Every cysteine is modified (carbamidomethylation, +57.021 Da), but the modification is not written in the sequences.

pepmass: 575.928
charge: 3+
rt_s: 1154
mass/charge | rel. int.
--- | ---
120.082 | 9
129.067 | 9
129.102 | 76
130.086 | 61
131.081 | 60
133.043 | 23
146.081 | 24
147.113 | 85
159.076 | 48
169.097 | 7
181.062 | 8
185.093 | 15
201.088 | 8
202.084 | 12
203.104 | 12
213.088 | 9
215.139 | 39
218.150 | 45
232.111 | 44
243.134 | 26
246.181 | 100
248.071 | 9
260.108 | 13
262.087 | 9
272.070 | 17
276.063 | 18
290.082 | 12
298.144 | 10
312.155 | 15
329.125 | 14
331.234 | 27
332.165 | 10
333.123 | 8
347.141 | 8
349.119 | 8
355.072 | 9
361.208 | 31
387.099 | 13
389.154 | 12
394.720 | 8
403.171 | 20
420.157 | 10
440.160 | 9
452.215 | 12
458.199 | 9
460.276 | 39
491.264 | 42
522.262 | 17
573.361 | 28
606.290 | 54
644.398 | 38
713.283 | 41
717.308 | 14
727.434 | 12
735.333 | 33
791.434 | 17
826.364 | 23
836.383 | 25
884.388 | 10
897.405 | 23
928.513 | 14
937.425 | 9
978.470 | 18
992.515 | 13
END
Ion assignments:
129.102 → y1-H2O
130.086 → y1-NH3
133.043 → C(cam) immonium
147.113 → y1
215.139 → a2
218.150 → y2
243.134 → b2
329.125 → CVS-H2O internal
331.234 → y3
347.141 → CVS internal
491.264 → y4
606.290 → y5
735.333 → y6
836.383 → y7
937.425 → y8
Interpretation: IECVSAETTEDCIAK (99%)
Cleavages seen: 9 of 14; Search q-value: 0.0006; Organism: Homo sapiens; Observed mass: 1724.762 Da; Order taken from the database: I1-E2, C3-E7
Further peaks fit a co-eluting peptide: SASNM(+15.99)AIVDVK, charge 2, m/z 575.79; its peaks: b2 159.076, y2 246.181, y3 361.208, y4 460.276, y5 573.361, y6 644.398, y7 791.434

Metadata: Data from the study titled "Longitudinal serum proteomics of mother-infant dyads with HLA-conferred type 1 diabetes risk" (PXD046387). Organism: Homo sapiens. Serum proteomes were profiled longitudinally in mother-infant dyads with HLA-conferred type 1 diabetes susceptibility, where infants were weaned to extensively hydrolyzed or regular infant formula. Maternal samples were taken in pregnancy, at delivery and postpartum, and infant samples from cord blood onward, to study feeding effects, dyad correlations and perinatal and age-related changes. Recorded for this sample: material: serum; clinical group: HLA-conferred type 1 diabetes risk. The proteins underwent trypsin digestion. Fragmentation by HCD; spectra measured on Q Exactive HF.